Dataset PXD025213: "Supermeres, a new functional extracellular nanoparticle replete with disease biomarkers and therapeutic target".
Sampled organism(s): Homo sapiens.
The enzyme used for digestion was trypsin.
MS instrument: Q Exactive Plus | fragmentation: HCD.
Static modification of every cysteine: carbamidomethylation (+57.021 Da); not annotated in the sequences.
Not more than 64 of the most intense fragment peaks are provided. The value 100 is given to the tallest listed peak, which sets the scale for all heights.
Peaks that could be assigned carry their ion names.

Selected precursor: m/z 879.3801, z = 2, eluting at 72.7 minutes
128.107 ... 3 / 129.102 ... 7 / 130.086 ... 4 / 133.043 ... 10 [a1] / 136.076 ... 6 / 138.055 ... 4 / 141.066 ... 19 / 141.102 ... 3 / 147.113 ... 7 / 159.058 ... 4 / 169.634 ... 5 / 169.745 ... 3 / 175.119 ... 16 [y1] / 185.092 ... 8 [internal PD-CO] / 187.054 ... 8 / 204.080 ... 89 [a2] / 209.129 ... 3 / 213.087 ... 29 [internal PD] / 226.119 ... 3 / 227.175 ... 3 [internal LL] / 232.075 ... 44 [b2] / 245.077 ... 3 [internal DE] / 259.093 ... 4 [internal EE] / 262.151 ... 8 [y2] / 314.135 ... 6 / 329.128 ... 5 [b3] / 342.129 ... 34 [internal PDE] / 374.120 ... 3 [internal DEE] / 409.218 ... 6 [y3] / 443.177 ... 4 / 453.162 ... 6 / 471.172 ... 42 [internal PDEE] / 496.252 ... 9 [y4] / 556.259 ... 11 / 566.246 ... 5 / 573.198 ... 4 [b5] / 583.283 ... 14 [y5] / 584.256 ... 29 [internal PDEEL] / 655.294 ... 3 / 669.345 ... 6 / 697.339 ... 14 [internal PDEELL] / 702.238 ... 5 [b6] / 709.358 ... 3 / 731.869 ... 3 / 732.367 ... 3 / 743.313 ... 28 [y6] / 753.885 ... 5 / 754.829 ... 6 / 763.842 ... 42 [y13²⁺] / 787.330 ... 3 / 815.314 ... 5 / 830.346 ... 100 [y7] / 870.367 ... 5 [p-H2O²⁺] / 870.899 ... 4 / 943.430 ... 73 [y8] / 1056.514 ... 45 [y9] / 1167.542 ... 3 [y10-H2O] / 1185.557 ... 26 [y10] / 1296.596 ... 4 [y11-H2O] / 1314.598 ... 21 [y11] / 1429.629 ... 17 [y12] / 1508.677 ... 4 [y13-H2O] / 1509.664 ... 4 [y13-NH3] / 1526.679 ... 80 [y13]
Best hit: CAPDEELLSCSSFSR
Match confidence: 0.99
Not ruled out: none
PTMs: only the fixed ones | Chemical formula: C71H112N20O28S2 | Intensity explained: 85% | Bond coverage: 13 of 14 | Precursor neutral mass: 1756.746 Da